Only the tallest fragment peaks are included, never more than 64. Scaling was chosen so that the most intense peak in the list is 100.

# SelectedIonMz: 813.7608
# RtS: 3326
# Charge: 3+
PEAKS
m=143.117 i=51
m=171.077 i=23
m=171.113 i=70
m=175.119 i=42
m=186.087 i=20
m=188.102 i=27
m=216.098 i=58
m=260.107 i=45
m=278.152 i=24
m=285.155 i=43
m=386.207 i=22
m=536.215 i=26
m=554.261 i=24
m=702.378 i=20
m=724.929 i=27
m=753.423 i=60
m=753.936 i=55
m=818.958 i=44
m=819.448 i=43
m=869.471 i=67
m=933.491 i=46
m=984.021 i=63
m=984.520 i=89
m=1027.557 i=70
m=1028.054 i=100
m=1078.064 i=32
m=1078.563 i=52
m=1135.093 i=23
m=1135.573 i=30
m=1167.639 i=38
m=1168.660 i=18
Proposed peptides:
1. VANTSTQTMGPR(me2)PAAAATAATPAVR | long shot, 35%
Neutral mass: 2438.261 Da
Annotation: a2 at 143.117, b2 at 171.113, y1 at 175.119, internal-AN at 186.087, internal-NT-CO at 188.102, internal-NT at 216.098, b3 at 285.155, b4 at 386.207, y15 2+ at 724.929, y16 2+ at 753.423, y17 2+ at 818.958, y18 2+ at 869.471, y19 2+ at 933.491, y20 2+ at 984.021, y20 2+ iso1 at 984.520, y21 2+ at 1027.557, y21 2+ iso1 at 1028.054, y22 2+ at 1078.064, y22 2+ iso1 at 1078.563, y23 2+ at 1135.093, y13 at 1167.639

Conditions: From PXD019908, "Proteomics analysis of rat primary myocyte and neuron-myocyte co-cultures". Derived from Rattus norvegicus. The study asks how sympathetic neurons affect cardiomyocyte network dynamics and conduction, using neonatal rat cardiomyocyte monocultures and sympathetic stellate neuron–cardiomyocyte co-cultures. Label-free proteomics compared co-cultures with myocyte monocultures. Only the co-culture runs are in this set. Digestion protease: trypsin. Acquired on Q Exactive.